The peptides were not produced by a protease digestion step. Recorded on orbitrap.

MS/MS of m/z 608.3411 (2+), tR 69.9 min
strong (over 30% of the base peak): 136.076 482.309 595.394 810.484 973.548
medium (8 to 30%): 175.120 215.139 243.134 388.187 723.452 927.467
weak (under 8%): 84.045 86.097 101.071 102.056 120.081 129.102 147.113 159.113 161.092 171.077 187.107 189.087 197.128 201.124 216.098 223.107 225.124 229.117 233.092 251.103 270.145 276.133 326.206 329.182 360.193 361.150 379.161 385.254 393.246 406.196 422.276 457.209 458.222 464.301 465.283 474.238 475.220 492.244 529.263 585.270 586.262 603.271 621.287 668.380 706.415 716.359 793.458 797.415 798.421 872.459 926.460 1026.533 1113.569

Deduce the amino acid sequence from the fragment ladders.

The 2+ precursor at m/z 608.3411 corresponds to a neutral mass of 1214.668 Da.

Reading from the C-terminal end, the y series starts at water plus a proton (19.018):
y1 175.120: +156.102 = R
y3 385.254: +210.134 = possibly L/I + P (order not shown)
y4 482.309: +97.055 = P
y5 595.394: +113.085 = L/I
y6 723.452: +128.058 = Q
y7 810.484: +87.032 = S
y8 973.548: +163.064 = Y
Delta (MH+ - last y): 242.13 = possibly E + L/I, or K + N (order not shown)

Beginning at a proton (1.007), read the b ions from the N-terminus:
b2 243.134: +242.127 = possibly E + L/I, or K + N (order not shown)
b3 406.196: +163.062 = Y
b5 621.287: +215.091 = possibly N + T, or Q + S (order not shown)

That gives {242.127}YSQLP{210.134}R; these steps do not settle the rest. L = Leu or Ile.

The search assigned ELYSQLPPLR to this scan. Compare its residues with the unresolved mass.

242.127: EL, 242.127 by calculation
210.134: PL, 210.137 by calculation
Calculated mass 1214.666 Da; observed 1214.668 Da.

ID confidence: near certain, 99%
Peak annotations: {"immonium E-H2O": 84.045, "immonium L/I": 86.097, "immonium Q": 101.071, "a1": 102.056, "immonium Y": 136.076, "y1": 175.120, "a2": 215.139, "internal-SQ": 216.098, "internal-YS-CO": 223.107, "b2-H2O": 225.124, "internal-YS-H2O": 233.092, "b2": 243.134, "internal-YS": 251.103, "internal-SQL": 329.182, "internal-YSQ-H2O": 361.150, "internal-YSQ": 379.161, "y3": 385.254, "b3-H2O": 388.187, "b3": 406.196, "y4-H2O": 464.301, "y4-NH3": 465.283, "b4-H2O": 475.220, "y4": 482.309, "internal-LYSQ": 492.244, "y5": 595.394, "b5": 621.287, "b6-H2O": 716.359, "y6": 723.452, "y7-NH3": 793.458, "y7": 810.484, "y8": 973.548}